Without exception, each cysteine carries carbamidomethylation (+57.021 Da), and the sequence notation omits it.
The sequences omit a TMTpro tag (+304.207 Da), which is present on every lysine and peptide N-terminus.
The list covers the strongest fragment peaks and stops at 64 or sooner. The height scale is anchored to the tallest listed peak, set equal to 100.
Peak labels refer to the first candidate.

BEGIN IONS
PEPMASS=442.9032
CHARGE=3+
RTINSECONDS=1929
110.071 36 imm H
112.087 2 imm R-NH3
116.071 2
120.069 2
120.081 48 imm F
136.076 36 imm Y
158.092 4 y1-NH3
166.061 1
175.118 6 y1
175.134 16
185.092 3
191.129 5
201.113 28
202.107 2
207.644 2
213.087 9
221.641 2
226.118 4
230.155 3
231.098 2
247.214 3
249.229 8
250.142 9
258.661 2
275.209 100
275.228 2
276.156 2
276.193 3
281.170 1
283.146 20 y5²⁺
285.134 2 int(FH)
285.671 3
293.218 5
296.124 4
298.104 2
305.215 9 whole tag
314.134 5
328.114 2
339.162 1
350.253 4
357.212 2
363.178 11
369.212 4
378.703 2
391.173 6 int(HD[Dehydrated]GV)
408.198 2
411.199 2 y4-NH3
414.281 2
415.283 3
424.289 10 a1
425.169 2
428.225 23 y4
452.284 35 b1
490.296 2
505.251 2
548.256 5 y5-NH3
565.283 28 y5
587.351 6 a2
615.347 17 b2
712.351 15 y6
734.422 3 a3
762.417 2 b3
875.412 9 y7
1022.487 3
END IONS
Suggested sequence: FYFHD[Dehydrated]GVR
P(correct): 0.85
Could also be: something unlisted - 0.15
Mods: dehydration on D5
Elemental formula: C58[13C]7H88N14[15N]2O14
Calculated mass: 1325.6841 Da
Mass error: +2.7 ppm
Intensity explained: 55%
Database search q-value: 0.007
From protein: Importin-5 (IPO5, O00410)
Order not fixed by the main ion series: D5-V7

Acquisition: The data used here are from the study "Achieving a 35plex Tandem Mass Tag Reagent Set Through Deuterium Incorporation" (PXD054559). Source organism: Homo sapiens. Conditions of this sample: material: cells. Protease: trypsin. Ions fragmented via HCD.